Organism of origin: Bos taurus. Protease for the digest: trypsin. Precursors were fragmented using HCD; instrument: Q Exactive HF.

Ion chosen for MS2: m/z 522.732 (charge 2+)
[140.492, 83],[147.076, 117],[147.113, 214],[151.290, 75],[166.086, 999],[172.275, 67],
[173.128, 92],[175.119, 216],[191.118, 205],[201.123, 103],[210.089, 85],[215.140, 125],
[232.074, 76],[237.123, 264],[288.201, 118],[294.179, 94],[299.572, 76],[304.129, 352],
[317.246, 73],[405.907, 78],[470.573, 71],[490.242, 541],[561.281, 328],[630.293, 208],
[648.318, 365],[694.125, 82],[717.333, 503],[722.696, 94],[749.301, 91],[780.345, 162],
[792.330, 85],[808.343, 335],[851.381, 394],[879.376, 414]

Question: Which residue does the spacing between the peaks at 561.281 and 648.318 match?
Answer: The gap comes to 87.037. The residue that fits is serine (S), residue mass 87.032.

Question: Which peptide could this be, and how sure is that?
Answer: RFGEASC[Carbamidomethyl]AF
Posterior probability: 0.99
Runners-up: none close

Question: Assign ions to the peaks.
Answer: 166.086 [y1], 232.074 [int. C[Carbamidomethyl]A], 237.123 [y2], 490.242 [b4], 561.281 [b5], 630.293 [b6-H2O], 648.318 [b6], 780.345 [a7], 808.343 [b7], 851.381 [a8], 879.376 [b8]

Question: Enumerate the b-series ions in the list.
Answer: b4, b5, b6, b7 and b8.

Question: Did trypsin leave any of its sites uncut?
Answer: 1 skipped, after R1.

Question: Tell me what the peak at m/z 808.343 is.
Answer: The peak at m/z 808.343 is the ion b7, which here means the first 7 residues (RFGEASC), charge 1+.

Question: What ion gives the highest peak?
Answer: mz=166.086; ion=y1; description=the last residue (F), charge 1+